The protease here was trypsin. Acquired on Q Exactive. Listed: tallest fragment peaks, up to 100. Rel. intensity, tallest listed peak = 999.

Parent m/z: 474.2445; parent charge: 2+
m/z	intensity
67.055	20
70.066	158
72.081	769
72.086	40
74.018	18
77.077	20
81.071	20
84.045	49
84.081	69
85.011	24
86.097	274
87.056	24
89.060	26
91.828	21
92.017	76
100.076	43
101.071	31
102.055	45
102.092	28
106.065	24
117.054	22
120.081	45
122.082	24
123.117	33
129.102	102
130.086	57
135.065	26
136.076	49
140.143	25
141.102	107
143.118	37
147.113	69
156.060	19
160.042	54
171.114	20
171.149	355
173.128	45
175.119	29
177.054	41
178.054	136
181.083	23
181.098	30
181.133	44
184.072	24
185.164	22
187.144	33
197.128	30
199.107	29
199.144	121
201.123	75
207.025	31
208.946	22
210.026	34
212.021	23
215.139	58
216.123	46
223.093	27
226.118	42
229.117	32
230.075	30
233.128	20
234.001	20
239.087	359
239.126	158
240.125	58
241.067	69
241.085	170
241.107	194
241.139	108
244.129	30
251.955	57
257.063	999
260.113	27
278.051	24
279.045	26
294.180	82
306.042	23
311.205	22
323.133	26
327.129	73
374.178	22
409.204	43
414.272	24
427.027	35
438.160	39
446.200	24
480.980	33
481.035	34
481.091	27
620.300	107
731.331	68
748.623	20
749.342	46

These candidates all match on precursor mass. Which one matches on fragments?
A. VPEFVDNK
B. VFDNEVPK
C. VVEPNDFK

C, which is VVEPNDFK.

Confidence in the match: very high, 98%
Fragment matches: 70.07 [P immonium]; 72.08 [V immonium]; 84.05 [E-H2O immonium]; 84.08 [K-NH3 immonium]; 87.06 [N immonium]; 102.06 [E immonium]; 120.08 [F immonium]; 129.10 [y1-H2O]; 130.09 [y1-NH3]; 147.11 [y1]; 171.15 [a2]; 181.13 [b2-H2O]; 199.14 [b2]; 294.18 [y2]; 327.13 [internal PND]; 409.20 [y3]; 620.30 [y5]; 731.33 [y6-H2O]; 749.34 [y6]